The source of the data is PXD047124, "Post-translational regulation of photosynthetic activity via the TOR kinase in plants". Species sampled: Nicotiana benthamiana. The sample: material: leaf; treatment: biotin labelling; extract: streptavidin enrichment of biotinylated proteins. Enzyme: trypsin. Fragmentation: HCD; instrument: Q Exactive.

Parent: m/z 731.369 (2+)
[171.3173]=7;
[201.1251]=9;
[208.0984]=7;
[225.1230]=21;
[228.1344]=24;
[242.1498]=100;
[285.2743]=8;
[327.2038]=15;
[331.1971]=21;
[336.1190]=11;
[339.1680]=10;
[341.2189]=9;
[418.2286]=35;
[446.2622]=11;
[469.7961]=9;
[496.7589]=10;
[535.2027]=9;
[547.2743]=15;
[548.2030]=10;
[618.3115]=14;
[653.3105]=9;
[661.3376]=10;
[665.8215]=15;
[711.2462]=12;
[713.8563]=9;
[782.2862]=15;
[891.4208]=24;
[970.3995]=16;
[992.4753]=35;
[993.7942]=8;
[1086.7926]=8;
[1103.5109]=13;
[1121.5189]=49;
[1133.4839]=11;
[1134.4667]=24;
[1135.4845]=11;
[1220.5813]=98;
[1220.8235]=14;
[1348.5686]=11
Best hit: LQVETC[Carbamidomethyl]LAESPSK (0.99)
Intensity explained: 63%
Cleavages seen: 8 of 12
Measured neutral mass: 1460.723 Da
Residues whose order the peaks leave open: L1-Q2, C6-L7, P11-K13
Annotation: b2 at 242.15, y11 at 1220.58, y10 at 1121.52, y4 at 418.23, y9 at 992.48, y8 at 891.42, internal QV at 228.13, y3 at 331.20, b2-17 at 225.12, y12-18^2 at 665.82, y5 at 547.27, y6 at 618.31, y10-18 at 1103.51, b3 at 341.22